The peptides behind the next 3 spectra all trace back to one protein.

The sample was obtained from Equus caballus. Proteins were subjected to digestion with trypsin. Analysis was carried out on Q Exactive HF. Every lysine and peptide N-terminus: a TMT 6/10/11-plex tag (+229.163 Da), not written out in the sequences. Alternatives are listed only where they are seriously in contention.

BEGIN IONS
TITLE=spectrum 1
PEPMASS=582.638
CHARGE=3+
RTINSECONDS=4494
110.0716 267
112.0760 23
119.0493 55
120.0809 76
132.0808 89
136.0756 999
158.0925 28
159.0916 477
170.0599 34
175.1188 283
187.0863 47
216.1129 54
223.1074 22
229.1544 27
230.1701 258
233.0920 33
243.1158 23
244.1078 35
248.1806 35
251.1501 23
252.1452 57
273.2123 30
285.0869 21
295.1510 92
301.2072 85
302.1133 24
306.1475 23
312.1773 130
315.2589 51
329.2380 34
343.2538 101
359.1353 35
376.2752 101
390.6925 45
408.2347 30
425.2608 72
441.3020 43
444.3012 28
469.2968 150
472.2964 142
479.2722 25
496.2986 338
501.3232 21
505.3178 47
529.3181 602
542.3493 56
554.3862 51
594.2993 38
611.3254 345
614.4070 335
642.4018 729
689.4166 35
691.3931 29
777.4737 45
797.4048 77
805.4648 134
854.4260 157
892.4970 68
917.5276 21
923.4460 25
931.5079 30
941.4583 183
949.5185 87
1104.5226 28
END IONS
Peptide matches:
1. LEGLYSGWDALHR, probability 99%
What each peak is:
110.0716,immonium H
136.0756,immonium Y
158.0925,y1-17
159.0916,immonium W
175.1188,y1
216.1129,int. GW-28
230.1701,cleaved tag
244.1078,int. GW
251.1501,int. LH
295.1510,y2-17
302.1133,int. WD
312.1773,y2
315.2589,a1
343.2538,b1
359.1353,int. GWD
390.6925,y6-17(2+)
408.2347,y3-17
425.2608,y3
444.3012,a2
472.2964,b2
479.2722,y4-17
496.2986,y4
501.3232,a3
529.3181,b3
594.2993,y5-17
611.3254,y5
614.4070,a4
642.4018,b4
777.4737,a5
797.4048,y6
805.4648,b5
854.4260,y7
892.4970,b6
923.4460,y8-18
931.5079,b7-18
941.4583,y8
949.5185,b7
1104.5226,y9

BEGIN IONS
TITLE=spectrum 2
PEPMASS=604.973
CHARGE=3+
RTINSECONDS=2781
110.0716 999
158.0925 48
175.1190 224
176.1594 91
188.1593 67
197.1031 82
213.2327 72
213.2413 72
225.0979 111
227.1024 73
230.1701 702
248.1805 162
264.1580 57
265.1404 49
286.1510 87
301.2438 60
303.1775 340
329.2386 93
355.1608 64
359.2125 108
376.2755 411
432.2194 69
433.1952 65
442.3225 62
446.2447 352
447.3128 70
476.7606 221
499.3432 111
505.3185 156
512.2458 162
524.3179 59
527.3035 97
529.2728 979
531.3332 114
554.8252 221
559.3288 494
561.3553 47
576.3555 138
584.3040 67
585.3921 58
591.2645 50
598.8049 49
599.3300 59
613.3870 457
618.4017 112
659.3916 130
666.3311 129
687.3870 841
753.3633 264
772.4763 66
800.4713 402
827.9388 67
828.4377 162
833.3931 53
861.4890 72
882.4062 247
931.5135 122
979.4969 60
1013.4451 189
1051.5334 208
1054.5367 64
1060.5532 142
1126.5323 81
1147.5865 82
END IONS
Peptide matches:
1. ESLQLMESHPEQR, probability 99%
What each peak is:
110.0716,immonium H
158.0925,y1-17
175.1190,y1
197.1031,int. SH-28
225.0979,int. SH
227.1024,int. PE
230.1701,cleaved tag
265.1404,y4(2+)
286.1510,y2-17
303.1775,y2
355.1608,int. PEQ
359.2125,b1
432.2194,y3
433.1952,y7-17(2+)
446.2447,b2
512.2458,y4-17
529.2728,y4
531.3332,a3
559.3288,b3
659.3916,a4
666.3311,y5
687.3870,b4
753.3633,y6
772.4763,a5
800.4713,b5
882.4062,y7
931.5135,b6
1013.4451,y8
1060.5532,b7
1126.5323,y9
1147.5865,b8

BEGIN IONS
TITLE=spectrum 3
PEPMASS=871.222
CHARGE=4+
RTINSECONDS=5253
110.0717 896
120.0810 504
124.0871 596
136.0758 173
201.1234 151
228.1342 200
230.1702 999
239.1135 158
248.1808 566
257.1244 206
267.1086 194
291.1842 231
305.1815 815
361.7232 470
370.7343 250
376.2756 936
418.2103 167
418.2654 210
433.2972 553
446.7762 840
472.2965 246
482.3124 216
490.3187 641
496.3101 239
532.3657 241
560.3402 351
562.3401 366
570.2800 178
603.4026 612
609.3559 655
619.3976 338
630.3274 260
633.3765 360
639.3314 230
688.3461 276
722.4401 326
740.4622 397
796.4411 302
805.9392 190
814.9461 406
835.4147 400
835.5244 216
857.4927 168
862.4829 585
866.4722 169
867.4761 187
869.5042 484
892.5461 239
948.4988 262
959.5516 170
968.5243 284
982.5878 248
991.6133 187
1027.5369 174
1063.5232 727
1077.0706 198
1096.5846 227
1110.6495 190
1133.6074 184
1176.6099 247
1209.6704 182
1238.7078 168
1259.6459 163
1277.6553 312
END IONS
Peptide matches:
1. ELHLLGVQVQQFQDVATHLQTAYAGEK, probability 99%
What each peak is:
110.0717,immonium H
120.0810,immonium F
136.0758,immonium Y
228.1342,int. VQ
230.1702,cleaved tag
239.1135,int. TH
257.1244,int. QQ
305.1815,b3(2+)
361.7232,b4(2+)
376.2756,y1
418.2654,b5(2+)
446.7762,b6(2+)
472.2965,b2
496.3101,b7(2+)
560.3402,b8(2+)
562.3401,y3
609.3559,b3
633.3765,y4
722.4401,b4
796.4411,y5
835.5244,b5
867.4761,y6
892.5461,b6
968.5243,y7
991.6133,b7
1096.5846,y8
1209.6704,y9
Probable second peptide in the scan: NENTFLDLTVQQIEHLNK (3+), giving y2 490.3187, y3 603.4026, b4 688.3461, y4 740.4622, b5 835.4147, y5 869.5042, b6 948.4988, y6 982.5878, b7 1063.5232, y7 1110.6495, b8 1176.6099, y8 1238.7078, b9 1277.6553

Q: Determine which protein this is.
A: Spectrin beta chain (SPTB, A0A3Q2HTV6).